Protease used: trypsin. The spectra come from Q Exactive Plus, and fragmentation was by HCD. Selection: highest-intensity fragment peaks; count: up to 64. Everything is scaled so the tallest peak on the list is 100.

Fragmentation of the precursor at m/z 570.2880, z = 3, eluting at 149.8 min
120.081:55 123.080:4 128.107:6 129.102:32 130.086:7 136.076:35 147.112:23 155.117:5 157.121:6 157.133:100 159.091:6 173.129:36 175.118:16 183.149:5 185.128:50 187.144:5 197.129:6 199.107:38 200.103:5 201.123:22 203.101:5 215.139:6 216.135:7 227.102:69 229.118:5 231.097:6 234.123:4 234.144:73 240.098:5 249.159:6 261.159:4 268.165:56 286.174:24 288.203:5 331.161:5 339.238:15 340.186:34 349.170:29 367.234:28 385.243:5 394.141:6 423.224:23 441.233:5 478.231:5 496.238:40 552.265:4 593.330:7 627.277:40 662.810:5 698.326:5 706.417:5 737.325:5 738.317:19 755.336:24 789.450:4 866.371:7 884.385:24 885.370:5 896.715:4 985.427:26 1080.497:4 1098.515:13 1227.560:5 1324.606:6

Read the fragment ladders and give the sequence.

From precursor m/z 570.2880 and charge 3+, the neutral mass comes to 1707.842 Da.

We read the y series from the C-terminus, starting from water plus a proton (19.018):
y1 147.112: +128.094 = K
y2 234.144: +87.032 = S
y3 349.170: +115.026 = D
y4 496.238: +147.068 = F
y5 627.277: +131.039 = M
y6 755.336: +128.059 = Q
y7 884.385: +129.049 = a gap consistent with E
y8 985.427: +101.042 = T
y9 1098.515: +113.088 = L/I
y10 1227.560: +129.045 = E
y11 1324.606: +97.046 = P
Last y ion to whole peptide (MH+): 384.24 = unidentified residues

Series: b; read from: N-terminus; start: a proton (1.007):
b2 185.128: +184.121 = a gap (could be A + L/I, in either order)
b3 286.174: +101.046 = T
b4 385.243: +99.069 = V

Partial sequence: (184.121 Da)TVPELT(129.049 Da)QMFDSK. Each L may be isoleucine.

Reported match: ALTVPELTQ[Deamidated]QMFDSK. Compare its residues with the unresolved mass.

The gap of 184.121 is AL, calculated 184.121.
The gap of 129.049 is Q[Deamidated], calculated 129.043.
Total: 1707.839 Da calculated, 1707.842 Da from the precursor.

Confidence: confident
Fragment annotation: y1 = 147.112, y2 = 234.144, y3 = 349.170, y4 = 496.238, y5 = 627.277, y6 = 755.336, y7 = 884.385, y8 = 985.427, y9 = 1098.515, y10 = 1227.560, y11 = 1324.606, y11²⁺ = 662.810, b2 = 185.128, b3 = 286.174, b4 = 385.243, y1-H2O = 129.102, y1-NH3 = 130.086, y2-H2O = 216.135, y3-H2O = 331.161, y4-H2O = 478.231, y6-H2O = 737.325, y6-NH3 = 738.317, y7-H2O = 866.371, y9-H2O = 1080.497, b3-H2O = 268.165, b4-H2O = 367.234, b6-H2O = 593.330, b7-H2O = 706.417, a2 = 157.133, internal TV-CO = 173.129, internal LT-CO = 187.144, internal VP = 197.129, internal PE-CO = 199.107, internal TV = 201.123, internal TQ[Deamidated]-CO = 203.101, internal LT = 215.139, internal PE = 227.102, internal TQ[Deamidated] = 231.097, internal PEL = 340.186, internal MFD = 394.141, internal PELT = 441.233, imm(F) = 120.081